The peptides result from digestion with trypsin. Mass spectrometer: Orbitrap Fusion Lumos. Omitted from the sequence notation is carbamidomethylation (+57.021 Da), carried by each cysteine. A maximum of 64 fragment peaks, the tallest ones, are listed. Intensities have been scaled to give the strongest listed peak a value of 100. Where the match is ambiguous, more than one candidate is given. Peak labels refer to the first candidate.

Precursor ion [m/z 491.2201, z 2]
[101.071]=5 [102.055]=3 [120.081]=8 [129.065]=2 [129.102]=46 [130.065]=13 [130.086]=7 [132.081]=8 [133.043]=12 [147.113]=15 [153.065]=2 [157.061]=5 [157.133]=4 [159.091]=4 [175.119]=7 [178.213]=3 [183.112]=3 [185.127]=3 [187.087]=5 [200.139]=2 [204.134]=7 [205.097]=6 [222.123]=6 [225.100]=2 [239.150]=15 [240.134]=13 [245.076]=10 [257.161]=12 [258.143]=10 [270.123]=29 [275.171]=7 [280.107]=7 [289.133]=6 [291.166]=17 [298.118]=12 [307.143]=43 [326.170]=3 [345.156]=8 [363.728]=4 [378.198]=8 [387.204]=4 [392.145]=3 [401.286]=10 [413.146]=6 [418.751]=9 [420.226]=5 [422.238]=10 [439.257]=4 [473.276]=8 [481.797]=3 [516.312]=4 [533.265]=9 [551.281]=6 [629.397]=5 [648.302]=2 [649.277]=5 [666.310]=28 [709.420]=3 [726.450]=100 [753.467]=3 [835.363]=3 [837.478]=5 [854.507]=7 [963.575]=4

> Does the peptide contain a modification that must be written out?
No.

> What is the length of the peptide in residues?
It contains 7 residues.

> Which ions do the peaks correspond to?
[(101.071, "Imm-Q"), (102.055, "a1"), (120.081, "Imm-F"), (129.102, "y1-H2O"), (130.086, "y1-NH3"), (147.113, "y1"), (159.091, "Imm-W"), (257.161, "y2-H2O"), (258.143, "y2-NH3"), (275.171, "y2"), (298.118, "b2-H2O"), (392.145, "internal DEF"), (413.146, "b3-H2O"), (422.238, "y3"), (533.265, "y4-H2O"), (551.281, "y4"), (648.302, "y5-H2O"), (649.277, "y5-NH3"), (666.310, "y5"), (835.363, "y6-NH3")]

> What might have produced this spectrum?
EWDEFQK
Match probability: 99%
Close rivals: none

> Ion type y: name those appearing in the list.
y1, y2, y3, y4 and y5.

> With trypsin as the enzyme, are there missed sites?
No, none.

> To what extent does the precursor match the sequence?
Taking 491.2193 as the calculated m/z, the error equals +1.7 ppm.

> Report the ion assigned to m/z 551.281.
The annotation at m/z 551.281 is y4, which stands for the last 4 residues (EFQK), charge 1+.